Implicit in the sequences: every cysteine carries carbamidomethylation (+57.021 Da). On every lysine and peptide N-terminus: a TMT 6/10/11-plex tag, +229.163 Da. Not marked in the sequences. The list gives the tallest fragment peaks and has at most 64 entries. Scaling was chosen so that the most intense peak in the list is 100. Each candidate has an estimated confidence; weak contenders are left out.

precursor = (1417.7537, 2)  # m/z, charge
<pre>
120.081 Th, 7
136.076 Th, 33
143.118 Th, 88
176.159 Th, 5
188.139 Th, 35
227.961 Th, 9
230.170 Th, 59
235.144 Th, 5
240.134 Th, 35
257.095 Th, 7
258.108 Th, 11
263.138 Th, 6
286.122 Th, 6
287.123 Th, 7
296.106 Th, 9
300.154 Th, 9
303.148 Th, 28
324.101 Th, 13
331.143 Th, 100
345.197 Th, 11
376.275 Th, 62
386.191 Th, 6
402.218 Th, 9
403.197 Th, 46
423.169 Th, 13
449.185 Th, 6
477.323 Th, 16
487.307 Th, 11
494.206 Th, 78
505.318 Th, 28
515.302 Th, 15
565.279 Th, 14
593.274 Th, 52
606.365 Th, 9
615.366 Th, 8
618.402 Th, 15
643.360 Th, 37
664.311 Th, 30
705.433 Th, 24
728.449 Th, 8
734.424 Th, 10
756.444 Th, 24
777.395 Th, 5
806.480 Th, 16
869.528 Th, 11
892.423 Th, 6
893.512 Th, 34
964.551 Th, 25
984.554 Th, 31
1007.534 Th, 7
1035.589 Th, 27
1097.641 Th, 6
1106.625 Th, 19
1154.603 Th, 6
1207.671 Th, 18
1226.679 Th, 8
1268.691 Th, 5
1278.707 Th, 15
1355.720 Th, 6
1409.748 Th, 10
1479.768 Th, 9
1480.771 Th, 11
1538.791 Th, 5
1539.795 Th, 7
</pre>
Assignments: 376.275 is y1+ +K, 477.323 is y2+ +T, 606.365 is y3+ +E, 734.424 is y4+ +Q, 1007.534 is y6+ +CL, 1154.603 is y7+ +F, 1479.768 is y10+ +PDI, 345.197 is b1+ +D, 402.218 is b2+ +G, 515.302 is b3+ +L, 643.360 is b4+ +Q, 756.444 is b5+ +L, 869.528 is b6+ +I, 984.554 is b7+ +D, 1097.641 is b8+ +L, 1226.679 is b9+ +E, 1355.720 is b10+ +E, 487.307 is a3+, 615.366 is a4+, 728.449 is a5+, 120.081 is immonium F, 230.170 is whole tag, 1480.771 is y10+ isotope
Peptide call: DGLQLIDLEEPDIFCLQETK
Estimated confidence: very high, 99%
Formula: C120[13C]8H206N26[15N]2O41S
Share of listed intensity explained: 29%
Bonds covered: 16 of 19
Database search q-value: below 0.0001
Protein: Recombination repair protein 1 (Rrp1, P27864)
Precursor neutral mass: 2833.493 Da

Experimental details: The sample material stems from Drosophila melanogaster. Conditions of this sample: material: embryos; time: 18-24 h after egg laying; extract: anti-HA immunoprecipitation; mixed conditions: BRWD3-HA IP and Oregon-R control IP, 3 replicates each. The protein sample was treated with trypsin for digestion. Spectra from Orbitrap Fusion, fragmentation method HCD.